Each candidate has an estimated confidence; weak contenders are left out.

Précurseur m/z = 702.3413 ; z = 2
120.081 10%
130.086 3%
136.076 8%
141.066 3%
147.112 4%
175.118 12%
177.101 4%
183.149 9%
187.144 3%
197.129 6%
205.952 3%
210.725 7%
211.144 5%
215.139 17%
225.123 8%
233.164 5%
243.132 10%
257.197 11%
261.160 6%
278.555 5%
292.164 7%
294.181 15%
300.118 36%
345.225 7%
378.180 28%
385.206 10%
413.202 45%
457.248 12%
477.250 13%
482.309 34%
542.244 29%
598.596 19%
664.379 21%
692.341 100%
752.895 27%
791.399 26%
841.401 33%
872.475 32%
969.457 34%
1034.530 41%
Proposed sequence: (+27.99)-AAELEAVGSAVC(+57.02)AK, probability 90%
Molecular formula: C58H98N16O22S
Calculated monoisotopic mass: 1402.6762 Da
Matched intensity: 47%
Protein's organism: Chlamydomonas reinhardtii
Precursor neutral mass: 1402.668 Da
Order not shown by the fragments: A1-E3, G8-A10, C12-A13
Ion assignments: 147.112 y1 | 378.180 y3 | 477.250 y4 | 692.341 y7 | 791.399 y8 | 300.118 b3 | 413.202 b4 | 542.244 b5 | 130.086 y1-17 | 385.206 a4 | 215.139 int(EL-28) | 225.123 int(EL-18) | 243.132 int(EL)

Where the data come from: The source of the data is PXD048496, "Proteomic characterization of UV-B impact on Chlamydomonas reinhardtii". Source organism: Chlamydomonas reinhardtii. Experimental condition: material: cells, membrane-enriched pellet; treatment: control (UV-B blocked); time: 16 h; medium: High Salt Medium. Cleavage enzyme: trypsin. Analysis was carried out on Q Exactive HF.